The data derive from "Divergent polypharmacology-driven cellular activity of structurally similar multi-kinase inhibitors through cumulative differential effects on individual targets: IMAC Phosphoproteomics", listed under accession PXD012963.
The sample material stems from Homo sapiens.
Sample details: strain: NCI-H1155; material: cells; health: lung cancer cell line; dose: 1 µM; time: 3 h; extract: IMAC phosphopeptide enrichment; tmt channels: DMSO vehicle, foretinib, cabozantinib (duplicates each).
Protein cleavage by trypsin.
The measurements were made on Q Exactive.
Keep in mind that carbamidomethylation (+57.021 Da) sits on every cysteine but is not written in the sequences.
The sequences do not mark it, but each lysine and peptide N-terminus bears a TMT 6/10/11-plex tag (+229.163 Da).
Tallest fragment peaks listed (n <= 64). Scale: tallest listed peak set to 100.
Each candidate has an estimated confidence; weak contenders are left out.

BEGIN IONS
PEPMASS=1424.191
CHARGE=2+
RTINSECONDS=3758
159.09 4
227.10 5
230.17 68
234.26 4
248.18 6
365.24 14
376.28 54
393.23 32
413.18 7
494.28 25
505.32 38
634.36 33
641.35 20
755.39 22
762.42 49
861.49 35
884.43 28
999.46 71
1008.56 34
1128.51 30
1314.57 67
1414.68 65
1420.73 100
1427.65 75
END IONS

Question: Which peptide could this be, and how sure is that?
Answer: {"YTFNEDEGELPEWFVQEEK": "99%"}

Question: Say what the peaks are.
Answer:
  159.09 immonium W
  227.10 int(PE)
  230.17 cleaved tag
  365.24 a1
  376.28 y1
  393.23 b1
  413.18 int(PEW)
  494.28 b2
  505.32 y2
  634.36 y3
  641.35 b3
  755.39 b4
  762.42 y4
  861.49 y5
  884.43 b5
  999.46 b6
  1008.56 y6
  1128.51 b7
  1314.57 b9
  1420.73 y9
  1427.65 b10

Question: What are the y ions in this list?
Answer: y1, y2, y3, y4, y5, y6 and y9.